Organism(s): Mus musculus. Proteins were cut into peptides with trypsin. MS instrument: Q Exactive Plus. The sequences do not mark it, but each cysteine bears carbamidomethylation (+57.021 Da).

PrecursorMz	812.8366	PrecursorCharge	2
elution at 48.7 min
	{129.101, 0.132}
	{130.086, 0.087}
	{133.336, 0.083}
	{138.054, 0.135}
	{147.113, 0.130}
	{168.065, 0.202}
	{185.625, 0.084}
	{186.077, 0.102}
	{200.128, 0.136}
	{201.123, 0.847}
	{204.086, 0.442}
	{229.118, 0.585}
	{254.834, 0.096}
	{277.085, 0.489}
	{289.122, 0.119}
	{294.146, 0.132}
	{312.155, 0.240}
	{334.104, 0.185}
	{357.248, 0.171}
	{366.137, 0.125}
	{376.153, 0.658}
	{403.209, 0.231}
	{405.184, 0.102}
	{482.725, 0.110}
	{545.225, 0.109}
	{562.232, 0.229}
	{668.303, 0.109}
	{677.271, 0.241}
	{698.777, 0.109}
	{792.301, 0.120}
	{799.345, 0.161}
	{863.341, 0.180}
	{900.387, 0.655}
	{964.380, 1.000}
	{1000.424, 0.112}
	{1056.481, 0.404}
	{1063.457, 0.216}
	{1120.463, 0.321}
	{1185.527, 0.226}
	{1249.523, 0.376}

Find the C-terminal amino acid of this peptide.
Residue: lysine (K).

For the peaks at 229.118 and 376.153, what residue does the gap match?
The difference is 147.035, which corresponds to methionine (M) with oxidation, residue mass 147.035.

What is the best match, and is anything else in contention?
DIM(ox)EGVTADDHMM(ox)K
Confidence: strong
Could also be: DIM(ox)EGVTADDHM(ox)MK (very weak)

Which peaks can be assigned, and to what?
129.10 [y1-H2O], 130.09 [y1-NH3], 147.11 [y1], 201.12 [a2], 229.12 [b2], 277.09 [internal-M(ox)E], 294.15 [y2], 312.16 [b3-CH4SO], 334.10 [internal-M(ox)EG], 376.15 [b3], 545.23 [y4-NH3], 677.27 [y5], 698.78 [y12 2+], 792.30 [y6], 863.34 [y7], 900.39 [y8-CH4SO], 964.38 [y8], 1056.48 [y10-CH4SO], 1063.46 [y9], 1120.46 [y10], 1249.52 [y11]

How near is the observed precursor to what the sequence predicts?
With a calculated m/z of 812.8362, the error comes to +0.5 ppm.

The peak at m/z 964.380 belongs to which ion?
For m/z 964.380, the assignment is y8: the last 8 residues (TADDHMMK), charge 1+.